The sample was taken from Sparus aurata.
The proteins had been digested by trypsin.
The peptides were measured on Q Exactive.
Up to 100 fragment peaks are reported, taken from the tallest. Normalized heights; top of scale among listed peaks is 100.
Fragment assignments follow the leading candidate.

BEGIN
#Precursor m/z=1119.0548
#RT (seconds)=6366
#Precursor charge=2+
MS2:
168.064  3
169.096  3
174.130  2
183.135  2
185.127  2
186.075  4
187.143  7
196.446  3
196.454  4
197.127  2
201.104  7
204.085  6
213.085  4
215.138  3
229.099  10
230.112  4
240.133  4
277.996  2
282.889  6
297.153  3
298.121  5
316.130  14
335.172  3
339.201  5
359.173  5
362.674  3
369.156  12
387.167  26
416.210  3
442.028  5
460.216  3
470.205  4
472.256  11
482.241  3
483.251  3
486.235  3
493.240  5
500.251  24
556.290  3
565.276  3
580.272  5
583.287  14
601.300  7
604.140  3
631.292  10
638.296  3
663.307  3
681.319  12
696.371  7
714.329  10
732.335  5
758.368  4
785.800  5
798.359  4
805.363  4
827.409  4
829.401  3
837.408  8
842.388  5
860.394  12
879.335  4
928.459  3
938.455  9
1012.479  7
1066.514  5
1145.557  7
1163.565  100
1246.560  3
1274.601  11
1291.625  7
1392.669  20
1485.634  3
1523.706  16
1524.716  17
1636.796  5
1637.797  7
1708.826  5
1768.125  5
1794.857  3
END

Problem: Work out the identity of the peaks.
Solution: 335.172 [y3], 493.240 [y5], 580.272 [y6], 681.319 [y7], 837.408 [y9], 938.455 [y10], 1066.514 [y12], 1163.565 [y13], 1291.625 [y14], 1392.669 [y15], 1523.706 [y16], 1636.796 [y17], 1794.857 [y19], 215.138 [b2], 601.300 [b6], 663.307 [y7-18], 1145.557 [y13-18], 1274.601 [y14-17], 197.127 [b2-18], 583.287 [b6-18], 696.371 [b7-18], 827.409 [b8-18], 928.459 [b9-18], 187.143 [a2], 185.127 [int AI], 201.104 [int PM-28], 229.099 [int PM], 230.112 [int TQ], 298.121 [int PMS-18], 316.130 [int PMS], 387.167 [int PMSA], 483.251 [int PGATGV], 500.251 [int PMSAI], 631.292 [int PMSAIM], 1524.716 [y16+i], 1637.797 [y17+i]

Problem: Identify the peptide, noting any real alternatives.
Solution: TIPMSAIMTQPGATGVTSSAGMK (prob. 0.99)

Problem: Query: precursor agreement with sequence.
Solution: The calculated m/z equals 1119.0524; accordingly, the error equals +2.2 ppm.